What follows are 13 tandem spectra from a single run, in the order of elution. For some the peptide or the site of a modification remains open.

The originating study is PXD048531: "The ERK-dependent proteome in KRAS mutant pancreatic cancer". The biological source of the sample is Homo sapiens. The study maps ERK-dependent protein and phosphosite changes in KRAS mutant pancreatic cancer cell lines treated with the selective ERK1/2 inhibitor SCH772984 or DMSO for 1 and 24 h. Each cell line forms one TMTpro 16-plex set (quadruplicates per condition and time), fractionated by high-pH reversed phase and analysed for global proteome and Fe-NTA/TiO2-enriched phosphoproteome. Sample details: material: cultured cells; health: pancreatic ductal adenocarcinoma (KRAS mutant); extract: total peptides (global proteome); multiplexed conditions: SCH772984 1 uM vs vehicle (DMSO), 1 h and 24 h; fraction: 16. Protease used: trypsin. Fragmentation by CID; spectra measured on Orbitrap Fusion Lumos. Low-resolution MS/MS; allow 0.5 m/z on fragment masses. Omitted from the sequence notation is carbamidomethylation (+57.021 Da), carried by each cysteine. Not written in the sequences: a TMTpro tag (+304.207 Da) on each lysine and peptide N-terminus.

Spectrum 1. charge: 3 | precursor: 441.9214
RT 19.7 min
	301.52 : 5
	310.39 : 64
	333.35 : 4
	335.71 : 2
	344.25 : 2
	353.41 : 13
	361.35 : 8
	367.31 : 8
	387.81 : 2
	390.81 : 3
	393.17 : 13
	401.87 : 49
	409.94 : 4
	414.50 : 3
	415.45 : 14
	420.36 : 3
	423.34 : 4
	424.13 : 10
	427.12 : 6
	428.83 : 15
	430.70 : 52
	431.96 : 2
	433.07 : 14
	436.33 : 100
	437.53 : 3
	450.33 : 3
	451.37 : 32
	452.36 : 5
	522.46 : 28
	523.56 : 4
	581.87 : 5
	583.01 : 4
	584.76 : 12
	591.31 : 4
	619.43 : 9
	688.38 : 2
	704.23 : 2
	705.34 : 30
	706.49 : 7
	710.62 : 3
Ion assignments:
  310.39 y_3++
  353.41 b_4++
  367.31 y_4++
  393.17 b_5-H2O++ or b_5-NH3++
  401.87 b_5++
  420.36 b_1
  424.13 y_5++
  436.33 p-H2O+++
  451.37 y_1
  452.36 y_1 isotope
  522.46 y_2
  523.56 y_2 isotope
  591.31 b_3
  619.43 y_3
  705.34 b_4
  706.49 b_4 isotope
Candidate peptides: {"DGNNPAK": "99%"}
Bonds covered: 6 of 6
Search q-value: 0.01
Protein's organism: Homo sapiens
Order not fixed by the main ion series: none

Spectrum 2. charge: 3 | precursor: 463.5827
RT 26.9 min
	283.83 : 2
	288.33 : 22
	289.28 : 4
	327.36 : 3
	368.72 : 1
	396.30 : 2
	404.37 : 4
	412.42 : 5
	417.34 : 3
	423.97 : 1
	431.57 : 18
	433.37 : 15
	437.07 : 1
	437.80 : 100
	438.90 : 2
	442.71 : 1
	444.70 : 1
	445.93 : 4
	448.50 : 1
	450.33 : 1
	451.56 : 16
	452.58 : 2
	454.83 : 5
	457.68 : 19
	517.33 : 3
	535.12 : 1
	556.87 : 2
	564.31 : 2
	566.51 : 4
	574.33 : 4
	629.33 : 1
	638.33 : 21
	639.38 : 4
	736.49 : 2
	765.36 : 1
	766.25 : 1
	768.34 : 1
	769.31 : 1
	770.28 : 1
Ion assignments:
  327.36 y_3++
  404.37 b_1
  412.42 b_5++
  433.37 y_1-H2O
  451.56 y_1
  452.58 y_1 isotope
  457.68 p-H2O+++
  566.51 y_2
Candidate peptides: {"VCGDSDK": "90%"}
Bonds covered: 4 of 6
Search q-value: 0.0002
Protein's organism: Homo sapiens
Order not fixed by the main ion series: C2-D4

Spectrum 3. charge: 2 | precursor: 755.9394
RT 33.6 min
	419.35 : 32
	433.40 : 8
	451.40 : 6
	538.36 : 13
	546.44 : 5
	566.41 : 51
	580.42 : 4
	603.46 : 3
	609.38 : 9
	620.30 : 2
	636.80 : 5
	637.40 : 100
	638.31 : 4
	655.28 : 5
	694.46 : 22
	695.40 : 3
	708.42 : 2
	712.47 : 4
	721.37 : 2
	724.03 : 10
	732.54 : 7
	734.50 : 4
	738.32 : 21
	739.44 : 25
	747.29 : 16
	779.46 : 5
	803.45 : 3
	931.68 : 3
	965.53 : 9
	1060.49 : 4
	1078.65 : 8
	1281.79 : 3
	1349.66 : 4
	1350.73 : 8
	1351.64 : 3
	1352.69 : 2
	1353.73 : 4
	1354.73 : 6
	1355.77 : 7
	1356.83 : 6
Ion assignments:
  433.40 b_1 or y_1-H2O
  451.40 y_1
  546.44 b_2
  580.42 y_2
  603.46 b_3
  708.42 y_3
  732.54 b_4
  747.29 p-H2O++
  779.46 y_4
  803.45 b_5
  931.68 b_6
  965.53 y_6
  1060.49 b_7
  1078.65 y_7
Candidate peptides: {"QIGEAQEK": "90%"}
Bonds covered: 7 of 7
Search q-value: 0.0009
Protein's organism: Homo sapiens
Order not fixed by the main ion series: none

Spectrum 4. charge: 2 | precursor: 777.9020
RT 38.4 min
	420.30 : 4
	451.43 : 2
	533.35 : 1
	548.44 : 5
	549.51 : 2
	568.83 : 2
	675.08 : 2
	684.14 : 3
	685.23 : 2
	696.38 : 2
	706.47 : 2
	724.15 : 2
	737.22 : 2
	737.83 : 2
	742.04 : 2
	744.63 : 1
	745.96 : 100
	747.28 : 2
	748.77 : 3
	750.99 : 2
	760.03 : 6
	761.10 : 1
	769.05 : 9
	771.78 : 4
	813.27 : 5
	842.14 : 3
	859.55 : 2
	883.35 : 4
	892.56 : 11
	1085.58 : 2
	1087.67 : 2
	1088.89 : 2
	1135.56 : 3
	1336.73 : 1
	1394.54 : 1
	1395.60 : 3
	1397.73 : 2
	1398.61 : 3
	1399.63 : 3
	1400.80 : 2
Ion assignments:
  420.30 b_1
  451.43 y_1
  696.38 b_3
  769.05 p-H2O++
  1135.56 y_7
Candidate peptides: {"DFESSSM(+15.99)K": "90%"}
Bonds covered: 3 of 7
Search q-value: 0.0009
Protein's organism: Homo sapiens
Order not fixed by the main ion series: F2-E3, S4-M7

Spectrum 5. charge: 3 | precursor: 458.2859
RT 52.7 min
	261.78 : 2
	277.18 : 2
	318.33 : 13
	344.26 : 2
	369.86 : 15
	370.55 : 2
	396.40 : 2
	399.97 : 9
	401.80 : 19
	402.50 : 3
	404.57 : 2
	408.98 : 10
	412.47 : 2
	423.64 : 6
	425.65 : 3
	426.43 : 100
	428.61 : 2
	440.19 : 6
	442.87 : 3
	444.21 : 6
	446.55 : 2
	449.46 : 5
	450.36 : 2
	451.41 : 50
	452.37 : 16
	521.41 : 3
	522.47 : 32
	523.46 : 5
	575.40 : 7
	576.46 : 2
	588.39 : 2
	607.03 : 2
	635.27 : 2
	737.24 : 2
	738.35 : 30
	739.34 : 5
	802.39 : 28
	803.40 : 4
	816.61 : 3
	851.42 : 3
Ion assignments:
  318.33 y_3++
  369.86 b_4++
  399.97 y_4++
  426.43 b_5++
  449.46 y_5++
  451.41 y_1
  452.37 y_1 isotope
  522.47 y_2
  523.46 y_2 isotope
  575.40 b_3
  576.46 b_3 isotope
  738.35 b_4
  739.34 b_4 isotope
  851.42 b_5
Candidate peptides: {"NGVYLAK": "99%"}
Bonds covered: 5 of 6
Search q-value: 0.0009
Order not fixed by the main ion series: N1-G2

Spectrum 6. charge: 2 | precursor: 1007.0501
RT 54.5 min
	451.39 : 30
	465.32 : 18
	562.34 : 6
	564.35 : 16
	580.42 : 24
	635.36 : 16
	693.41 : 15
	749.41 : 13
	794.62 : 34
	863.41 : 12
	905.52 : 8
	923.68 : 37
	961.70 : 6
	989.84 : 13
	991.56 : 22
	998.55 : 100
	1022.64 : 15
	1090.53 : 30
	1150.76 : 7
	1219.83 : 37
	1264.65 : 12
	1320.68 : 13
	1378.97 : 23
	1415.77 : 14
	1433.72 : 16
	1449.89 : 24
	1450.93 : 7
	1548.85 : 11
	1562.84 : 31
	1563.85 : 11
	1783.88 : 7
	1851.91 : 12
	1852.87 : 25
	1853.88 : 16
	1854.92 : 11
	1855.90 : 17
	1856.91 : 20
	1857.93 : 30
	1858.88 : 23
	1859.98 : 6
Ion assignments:
  451.39 y_1
  465.32 b_1
  562.34 y_2-H2O
  564.35 b_2
  580.42 y_2
  635.36 b_3
  693.41 y_3
  749.41 b_4
  794.62 y_4
  863.41 b_5
  905.52 y_5-H2O
  923.68 y_5
  991.56 b_6
  1022.64 y_6
  1090.53 b_7
  1150.76 y_7
  1219.83 b_8
  1264.65 y_8
  1320.68 b_9
  1378.97 y_9
  1415.77 b_10-H2O
  1433.72 b_10
  1449.89 y_10
  1450.93 y_10 isotope
  1548.85 y_11
  1562.84 b_11
  1563.85 b_11 isotope
Candidate peptides: {"CVANNQVETLEK": "99%"}
Bonds covered: 11 of 11
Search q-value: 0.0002
Protein's organism: Homo sapiens
Order not fixed by the main ion series: none

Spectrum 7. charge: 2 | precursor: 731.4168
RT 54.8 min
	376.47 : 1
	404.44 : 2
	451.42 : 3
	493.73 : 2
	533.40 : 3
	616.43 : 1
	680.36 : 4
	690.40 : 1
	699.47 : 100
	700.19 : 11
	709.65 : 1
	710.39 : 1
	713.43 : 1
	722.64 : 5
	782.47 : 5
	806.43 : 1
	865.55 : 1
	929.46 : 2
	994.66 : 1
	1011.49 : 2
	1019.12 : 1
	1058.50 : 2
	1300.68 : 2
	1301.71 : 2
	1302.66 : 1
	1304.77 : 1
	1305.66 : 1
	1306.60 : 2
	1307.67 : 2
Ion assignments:
  404.44 b_1
  451.42 y_1
  533.40 b_2
  680.36 b_3
  722.64 p-H2O++
  782.47 y_4
  1011.49 b_6
  1058.50 y_6
Candidate peptides: {"VEM(+15.99)PSFK": "90%"}
Bonds covered: 4 of 6
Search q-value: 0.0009
Protein's organism: Homo sapiens
Order not fixed by the main ion series: P4-F6

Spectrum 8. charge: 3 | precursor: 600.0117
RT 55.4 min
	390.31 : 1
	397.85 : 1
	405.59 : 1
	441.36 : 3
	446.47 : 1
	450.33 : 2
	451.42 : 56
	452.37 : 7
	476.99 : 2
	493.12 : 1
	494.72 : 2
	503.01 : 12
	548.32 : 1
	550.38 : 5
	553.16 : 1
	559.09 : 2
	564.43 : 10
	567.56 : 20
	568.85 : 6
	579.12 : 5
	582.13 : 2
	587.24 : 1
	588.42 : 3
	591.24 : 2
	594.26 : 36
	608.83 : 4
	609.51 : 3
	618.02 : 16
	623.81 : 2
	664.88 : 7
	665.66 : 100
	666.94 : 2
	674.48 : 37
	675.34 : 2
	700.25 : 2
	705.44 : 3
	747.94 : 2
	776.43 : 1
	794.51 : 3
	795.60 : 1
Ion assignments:
  451.42 y_1
  452.37 y_1 isotope
  503.01 b_7++
  564.43 y_2
  567.56 b_8++
  594.26 p-H2O+++
  618.02 b_9++
  665.66 y_3
  674.48 b_10++
  794.51 y_4
  795.60 y_4 isotope
Candidate peptides: {"SAGQENLETLK": "90%"}
Bonds covered: 4 of 10
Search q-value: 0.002
Protein's organism: Homo sapiens
Order not fixed by the main ion series: S1-L7

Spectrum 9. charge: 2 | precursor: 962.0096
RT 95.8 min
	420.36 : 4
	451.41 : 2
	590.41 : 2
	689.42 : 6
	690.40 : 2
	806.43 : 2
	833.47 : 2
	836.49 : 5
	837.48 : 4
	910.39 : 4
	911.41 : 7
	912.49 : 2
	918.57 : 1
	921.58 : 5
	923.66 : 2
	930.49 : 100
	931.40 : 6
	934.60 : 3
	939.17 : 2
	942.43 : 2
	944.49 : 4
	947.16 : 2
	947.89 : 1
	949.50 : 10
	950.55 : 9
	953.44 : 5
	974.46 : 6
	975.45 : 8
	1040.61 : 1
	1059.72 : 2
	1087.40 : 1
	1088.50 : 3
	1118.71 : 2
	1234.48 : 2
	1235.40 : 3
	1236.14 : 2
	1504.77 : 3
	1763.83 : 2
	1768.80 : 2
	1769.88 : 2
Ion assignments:
  420.36 b_1
  689.42 b_4
  690.40 b_4 isotope
  806.43 y_7
  836.49 b_5
  921.58 a_6
  949.50 b_6
  974.46 y_9
  1234.48 y_11
Candidate peptides: {"DLGVFIPAPM(+15.99)AQGMR": "60%", "DLGVFIPAPMAQGM(+15.99)R": "30%"}
Protein's organism: Homo sapiens

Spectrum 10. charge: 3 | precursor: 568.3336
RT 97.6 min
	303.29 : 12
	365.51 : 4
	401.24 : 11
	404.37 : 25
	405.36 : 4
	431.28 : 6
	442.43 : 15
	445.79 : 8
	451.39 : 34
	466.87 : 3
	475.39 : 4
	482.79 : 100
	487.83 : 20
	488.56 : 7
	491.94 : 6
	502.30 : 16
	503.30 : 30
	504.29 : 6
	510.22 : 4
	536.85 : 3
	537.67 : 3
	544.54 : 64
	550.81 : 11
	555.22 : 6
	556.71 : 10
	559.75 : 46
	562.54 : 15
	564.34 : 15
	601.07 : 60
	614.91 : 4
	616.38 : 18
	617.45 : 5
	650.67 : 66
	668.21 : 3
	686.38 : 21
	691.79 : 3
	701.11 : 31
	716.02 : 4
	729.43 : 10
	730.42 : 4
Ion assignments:
  303.29 y_2
  365.51 y_6++
  404.37 y_3
  405.36 y_3 isotope
  475.39 b_2
  487.83 b_6++
  503.30 y_4
  504.29 y_4 isotope
  544.54 b_7++
  562.54 p-H2O+++
  601.07 b_8++
  614.91 y_10++
  616.38 y_5
  617.45 y_5 isotope
  650.67 b_9++
  701.11 b_10++
  729.43 y_6
  730.42 y_6 isotope
Candidate peptides: {"GIPECILLVTQR": "99%"}
Bonds covered: 6 of 11
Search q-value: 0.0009
Order not fixed by the main ion series: G1-I2, P3-I6, Q11-R12

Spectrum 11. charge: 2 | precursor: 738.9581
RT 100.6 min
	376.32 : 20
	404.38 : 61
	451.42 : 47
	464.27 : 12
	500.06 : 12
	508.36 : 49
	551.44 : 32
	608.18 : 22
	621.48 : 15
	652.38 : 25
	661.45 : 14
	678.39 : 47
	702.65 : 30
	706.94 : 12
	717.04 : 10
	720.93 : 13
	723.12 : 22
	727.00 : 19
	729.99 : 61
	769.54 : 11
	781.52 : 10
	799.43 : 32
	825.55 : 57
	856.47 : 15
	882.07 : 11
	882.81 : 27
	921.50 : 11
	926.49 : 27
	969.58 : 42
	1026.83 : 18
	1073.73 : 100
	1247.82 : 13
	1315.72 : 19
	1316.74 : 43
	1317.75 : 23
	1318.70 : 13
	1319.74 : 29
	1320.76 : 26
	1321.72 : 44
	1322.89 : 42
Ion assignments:
  376.32 a_1
  404.38 b_1
  451.42 y_1
  464.27 y_6++
  508.36 y_2
  551.44 b_2
  621.48 y_3
  652.38 b_3
  661.45 y_4-NH3
  678.39 y_4
  729.99 p-H2O++
  781.52 b_4-H2O
  799.43 b_4
  825.55 y_5
  856.47 b_5
  926.49 y_6
  969.58 b_6
  1026.83 b_7
  1073.73 y_7
Candidate peptides: {"VFTFGLGK": "99%"}
Bonds covered: 7 of 7
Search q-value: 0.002
Protein's organism: Homo sapiens
Order not fixed by the main ion series: none

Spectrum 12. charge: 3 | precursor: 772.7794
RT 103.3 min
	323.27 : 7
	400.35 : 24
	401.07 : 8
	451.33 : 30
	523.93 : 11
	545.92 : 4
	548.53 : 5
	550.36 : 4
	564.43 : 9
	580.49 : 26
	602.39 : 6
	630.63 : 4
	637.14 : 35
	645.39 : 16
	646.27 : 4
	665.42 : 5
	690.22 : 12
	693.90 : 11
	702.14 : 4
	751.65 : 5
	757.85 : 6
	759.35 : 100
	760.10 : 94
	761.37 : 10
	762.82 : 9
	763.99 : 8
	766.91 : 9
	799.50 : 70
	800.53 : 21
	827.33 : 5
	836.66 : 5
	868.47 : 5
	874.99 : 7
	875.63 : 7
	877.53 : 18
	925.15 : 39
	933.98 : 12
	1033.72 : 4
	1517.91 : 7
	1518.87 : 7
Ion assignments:
  323.27 y_3++
  400.35 y_5++
  451.33 y_1
  523.93 b_7++
  548.53 y_2
  580.49 b_8++
  637.14 b_9++
  645.39 y_3
  646.27 y_3 isotope
  693.90 b_10++
  759.35 b_11++
  766.91 p-H2O+++
  799.50 y_5
  800.53 y_5 isotope
  836.66 b_13++
  933.98 b_15++
  1517.91 b_11
  1518.87 b_11 isotope
Candidate peptides: {"SQDAQLVLLNMPGPPK": "90%"}
Bonds covered: 8 of 15
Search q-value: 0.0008
Protein's organism: Homo sapiens
Order not fixed by the main ion series: S1-V7, P12-G13

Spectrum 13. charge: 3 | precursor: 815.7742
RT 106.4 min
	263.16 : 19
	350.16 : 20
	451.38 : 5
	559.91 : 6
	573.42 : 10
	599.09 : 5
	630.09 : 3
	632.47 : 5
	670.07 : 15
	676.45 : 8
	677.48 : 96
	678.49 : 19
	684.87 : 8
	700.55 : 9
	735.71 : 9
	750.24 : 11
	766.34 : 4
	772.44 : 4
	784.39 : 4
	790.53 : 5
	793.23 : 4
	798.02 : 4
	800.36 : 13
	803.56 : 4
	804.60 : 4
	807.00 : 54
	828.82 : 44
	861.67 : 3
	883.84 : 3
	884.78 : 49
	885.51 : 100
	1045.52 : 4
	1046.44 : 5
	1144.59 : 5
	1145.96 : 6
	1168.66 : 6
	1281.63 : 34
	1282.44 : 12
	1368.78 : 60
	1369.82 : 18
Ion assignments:
  451.38 y_1
  632.47 b_8-H2O++
  670.07 b_9++
  677.48 y_3
  678.49 y_3 isotope
  735.71 b_10++
  772.44 y_4-H2O
  790.53 y_4
  800.36 b_11++
  828.82 b_12++
  884.78 b_13++
  1281.63 b_8
  1282.44 b_8 isotope
Candidate peptides: {"TDIELEIYGMEGIPEK": "90%"}
Bonds covered: 7 of 15
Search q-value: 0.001
Protein's organism: Homo sapiens
Order not fixed by the main ion series: T1-Y8, P14-E15